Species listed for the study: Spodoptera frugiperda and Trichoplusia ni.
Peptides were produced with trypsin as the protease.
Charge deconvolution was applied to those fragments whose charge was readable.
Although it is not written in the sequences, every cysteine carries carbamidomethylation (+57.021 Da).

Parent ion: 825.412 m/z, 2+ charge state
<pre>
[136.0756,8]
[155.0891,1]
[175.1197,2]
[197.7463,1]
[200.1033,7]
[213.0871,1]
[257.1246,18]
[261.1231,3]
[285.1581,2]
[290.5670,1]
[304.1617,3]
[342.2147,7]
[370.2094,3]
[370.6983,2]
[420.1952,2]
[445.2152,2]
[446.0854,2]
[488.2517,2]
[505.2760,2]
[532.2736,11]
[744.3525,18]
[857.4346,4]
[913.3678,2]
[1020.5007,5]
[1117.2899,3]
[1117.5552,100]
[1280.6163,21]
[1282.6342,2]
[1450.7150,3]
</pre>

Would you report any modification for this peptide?
Nope.

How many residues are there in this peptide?
It has 14 residues.

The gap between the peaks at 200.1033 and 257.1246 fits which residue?
Observed difference: 57.0213. Matching residue: glycine (G). Residue mass: 57.0215.

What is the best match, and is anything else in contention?
#1 AQGLYPYLPDVEER (confidence 99%)

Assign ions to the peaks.
y9 = 1117.5552; y10 = 1280.6163; b3 = 257.1246; y6 = 744.3525; y4 = 532.2736; immonium Y = 136.0756; b2 = 200.1033; a4 = 342.2147; y8 = 1020.5007; y7 = 857.4346; y12 = 1450.7150; internal YP = 261.1231; y2 = 304.1617; b4 = 370.2094; y1 = 175.1197; internal PD = 213.0871

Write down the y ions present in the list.
y1, y2, y4, y6, y7, y8, y9, y10 and y12.

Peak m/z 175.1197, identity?
The peak at m/z 175.1197 is the ion y1, which here means the last residue (R), charge 1+.

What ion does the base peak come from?
m/z 1117.5552 corresponds to y9, i.e. the last 9 residues (PYLPDVEER), charge 1+.

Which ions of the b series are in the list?
b2, b3 and b4.